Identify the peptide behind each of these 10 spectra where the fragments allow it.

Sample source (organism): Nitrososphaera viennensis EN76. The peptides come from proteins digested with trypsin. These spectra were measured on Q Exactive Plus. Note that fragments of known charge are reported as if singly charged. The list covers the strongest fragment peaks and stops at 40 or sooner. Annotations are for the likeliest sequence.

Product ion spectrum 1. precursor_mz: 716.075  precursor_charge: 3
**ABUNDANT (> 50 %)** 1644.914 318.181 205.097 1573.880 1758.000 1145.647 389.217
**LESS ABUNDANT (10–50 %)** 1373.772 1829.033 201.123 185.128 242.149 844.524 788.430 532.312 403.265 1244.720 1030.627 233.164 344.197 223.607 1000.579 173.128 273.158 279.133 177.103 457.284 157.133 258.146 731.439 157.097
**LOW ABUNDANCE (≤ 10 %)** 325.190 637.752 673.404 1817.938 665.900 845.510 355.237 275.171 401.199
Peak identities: {"275.171": "y2 +QK", "403.265": "y3 +K", "532.312": "y4 +E", "731.439": "y6 +AK", "844.524": "y7 +L", "1030.627": "y9 +SV", "1145.647": "y10 +D", "1244.720": "y11 +V", "1373.772": "y12 +E", "1573.880": "y14 +SI", "1644.914": "y15 +A", "1758.000": "y16 +L", "1829.033": "y17 +A", "205.097": "b2 +FG", "318.181": "b3 +L", "389.217": "b4 +A", "258.146": "y2-NH3", "177.103": "a2", "157.133": "internal-LA-CO", "173.128": "internal-SI-CO", "185.128": "internal-LA", "201.123": "internal-SI", "242.149": "internal-GLA", "355.237": "internal-GLAL", "401.199": "internal-ASIE"}
Sequences that fit:
  FGLALASIEVDSVLAKEKQK 99%
Intensity explained: 84% | Species: Nitrososphaera viennensis

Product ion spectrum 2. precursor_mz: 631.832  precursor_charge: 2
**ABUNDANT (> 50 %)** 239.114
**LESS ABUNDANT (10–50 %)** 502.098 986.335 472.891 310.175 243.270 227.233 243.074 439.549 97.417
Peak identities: {"310.175": "y2 +YK", "239.114": "b2 +TH"}
Sequences that fit:
  THTMQAVAIYK 60%

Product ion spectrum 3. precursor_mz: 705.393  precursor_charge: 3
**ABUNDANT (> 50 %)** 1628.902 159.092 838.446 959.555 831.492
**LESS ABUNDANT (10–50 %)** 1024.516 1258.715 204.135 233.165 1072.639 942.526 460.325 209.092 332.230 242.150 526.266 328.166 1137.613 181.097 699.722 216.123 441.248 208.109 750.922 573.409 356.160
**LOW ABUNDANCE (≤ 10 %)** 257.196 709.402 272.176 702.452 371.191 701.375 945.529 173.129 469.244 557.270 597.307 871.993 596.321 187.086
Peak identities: {"204.135": "y2 +GK", "332.230": "y3 +K", "460.325": "y4 +K", "573.409": "y5 +I", "702.452": "y6 +E", "831.492": "y7 +E", "959.555": "y8 +Q", "1072.639": "y9 +I", "1258.715": "y10 +W", "750.922": "y12^2 +LE", "1628.902": "y14 +GA", "942.526": "y8-NH3", "208.109": "b2-H2O", "209.092": "b2-NH3", "356.160": "b3-NH3", "469.244": "b4-NH3", "526.266": "b5-NH3", "596.321": "b6-H2O", "597.307": "b6-NH3", "709.402": "b7-H2O", "838.446": "b8-H2O", "1137.613": "b10-H2O", "699.722": "precursor-NH3^3", "242.150": "internal-IQ", "257.196": "internal-KK", "371.191": "internal-IQE", "557.270": "internal-EWIQ", "159.092": "W immonium"}
Sequences that fit:
  QPFLGALEWIQEEIKKGK 99%
Intensity explained: 80% | Species: Nitrososphaera viennensis

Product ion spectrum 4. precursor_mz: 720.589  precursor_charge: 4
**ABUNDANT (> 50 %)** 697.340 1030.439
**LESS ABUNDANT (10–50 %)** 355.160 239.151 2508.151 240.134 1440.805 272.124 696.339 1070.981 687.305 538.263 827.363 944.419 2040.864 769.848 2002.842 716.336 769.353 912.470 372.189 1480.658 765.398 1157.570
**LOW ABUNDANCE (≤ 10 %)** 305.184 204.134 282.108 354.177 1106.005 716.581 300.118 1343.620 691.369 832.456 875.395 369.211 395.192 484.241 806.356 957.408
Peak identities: {"538.263": "y5", "765.398": "y7 +AR", "912.470": "y8 +F", "1157.570": "y10 +NM", "1343.620": "y12 +AD", "1480.658": "y13 +H", "806.356": "y14^2 +M", "2040.864": "y17 +EYH", "1106.005": "y19^2 +AV", "2508.151": "y22 +PSL", "372.189": "b3 +QKD", "239.151": "b2-H2O", "240.134": "b2-NH3", "354.177": "b3-H2O", "355.160": "b3-NH3", "716.336": "precursor-NH3^4", "282.108": "internal-DPS-H2O", "300.118": "internal-DPS", "369.211": "internal-PSLA", "716.581": "precursor-NH3^4 M+1"}
Sequences that fit:
  QKDPSLAVEYHMHADNMFARPPTSH 90%
Intensity explained: 44% | Species: Nitrososphaera viennensis

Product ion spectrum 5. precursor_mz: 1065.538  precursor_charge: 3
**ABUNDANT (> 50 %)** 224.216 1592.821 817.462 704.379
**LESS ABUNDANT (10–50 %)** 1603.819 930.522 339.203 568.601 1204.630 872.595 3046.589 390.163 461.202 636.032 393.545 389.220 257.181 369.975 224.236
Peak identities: {"704.379": "y6", "817.462": "y7 +I", "1592.821": "y14", "389.220": "internal-PYK", "390.163": "internal-PYE", "461.202": "internal-APYE"}
Sequences that fit:
  VAISVMGMPYKC(cam)PPAPYEAAMIISDILEK 60%

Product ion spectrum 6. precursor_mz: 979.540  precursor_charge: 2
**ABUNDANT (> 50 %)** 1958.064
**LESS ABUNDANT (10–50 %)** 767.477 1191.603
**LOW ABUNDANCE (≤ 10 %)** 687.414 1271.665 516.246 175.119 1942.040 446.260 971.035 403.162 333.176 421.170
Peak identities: {"175.119": "y1 +R", "687.414": "y6", "1191.603": "y10", "767.477": "b7", "1271.665": "b11", "971.035": "precursor-NH3^2", "1958.064": "precursor"}
Sequences that fit:
  RIVVIADYPEDGTQLLR 60%

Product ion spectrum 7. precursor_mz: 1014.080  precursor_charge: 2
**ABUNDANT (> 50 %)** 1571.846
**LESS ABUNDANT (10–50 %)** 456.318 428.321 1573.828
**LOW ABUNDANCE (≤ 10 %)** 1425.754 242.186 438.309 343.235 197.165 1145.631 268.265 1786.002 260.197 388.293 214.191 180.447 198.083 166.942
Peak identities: {"260.197": "y2 +LK", "388.293": "y3 +K", "1145.631": "y9", "1571.846": "y13", "242.186": "b2 +KL", "343.235": "b3 +T", "456.318": "b4 +I", "438.309": "b4-H2O", "214.191": "a2", "428.321": "a4"}
Sequences that fit:
  KLTIPETVSQWNLEKLK 90%
Intensity explained: 81% | Species: Nitrososphaera viennensis

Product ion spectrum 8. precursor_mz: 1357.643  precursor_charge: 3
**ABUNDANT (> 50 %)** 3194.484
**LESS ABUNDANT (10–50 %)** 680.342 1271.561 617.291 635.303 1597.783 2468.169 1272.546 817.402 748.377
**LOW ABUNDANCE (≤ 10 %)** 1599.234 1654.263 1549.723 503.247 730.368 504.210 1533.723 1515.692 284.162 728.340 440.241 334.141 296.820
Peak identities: {"680.342": "y6", "817.402": "y7 +H", "1515.692": "y12", "2468.169": "y22", "3194.484": "y30", "334.141": "b3 +AFD", "635.303": "b6 +TSL", "748.377": "b7 +I", "504.210": "b5-H2O", "617.291": "b6-H2O", "730.368": "b7-H2O"}
Sequences that fit:
  AFDTSLIEPGATATIDTSAIEAGAHDYYC(cam)IVHPFMTGK 60%

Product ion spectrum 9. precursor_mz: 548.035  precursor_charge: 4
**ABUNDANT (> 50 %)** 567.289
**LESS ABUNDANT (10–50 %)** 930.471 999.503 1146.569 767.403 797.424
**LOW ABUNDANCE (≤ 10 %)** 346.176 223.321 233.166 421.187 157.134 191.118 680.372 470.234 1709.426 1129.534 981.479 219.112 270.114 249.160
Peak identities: {"470.234": "y4", "567.289": "y5 +P", "680.372": "y6 +L", "767.403": "y7 +S", "930.471": "y8 +Y", "797.424": "b7", "999.503": "b9 +MA", "1146.569": "b10 +F", "157.134": "a2", "191.118": "internal-AF-CO", "219.112": "internal-AF"}
Sequences that fit:
  LADRLNNMAFIYSLPGHEK 90%
Intensity explained: 85% | Species: Nitrososphaera viennensis

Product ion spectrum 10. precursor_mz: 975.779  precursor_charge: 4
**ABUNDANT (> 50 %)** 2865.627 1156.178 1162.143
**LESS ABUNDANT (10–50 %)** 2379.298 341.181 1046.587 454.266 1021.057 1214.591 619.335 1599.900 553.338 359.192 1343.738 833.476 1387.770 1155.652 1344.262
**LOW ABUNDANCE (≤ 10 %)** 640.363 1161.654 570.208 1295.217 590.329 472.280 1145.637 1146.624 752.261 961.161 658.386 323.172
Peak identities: {"619.335": "y5", "833.476": "y7 +TI", "1046.587": "y9 +VN", "1145.637": "y10 +V", "1599.900": "y14", "1021.057": "y19^2", "1161.654": "y22^2 +PAL", "2379.298": "y23 +G", "1295.217": "y25^2 +PL", "1343.738": "y26^2 +P", "359.192": "b4", "472.280": "b5 +L", "658.386": "b7 +VS", "1214.591": "b14", "341.181": "b4-H2O", "454.266": "b5-H2O", "553.338": "b6-H2O", "640.363": "b7-H2O", "323.172": "internal-AGPP"}
Sequences that fit:
  SISALVSGGEANAGPPLGPALGPMGVNVLQVVNTINEKTK 90%
Intensity explained: 53% | Species: Nitrososphaera viennensis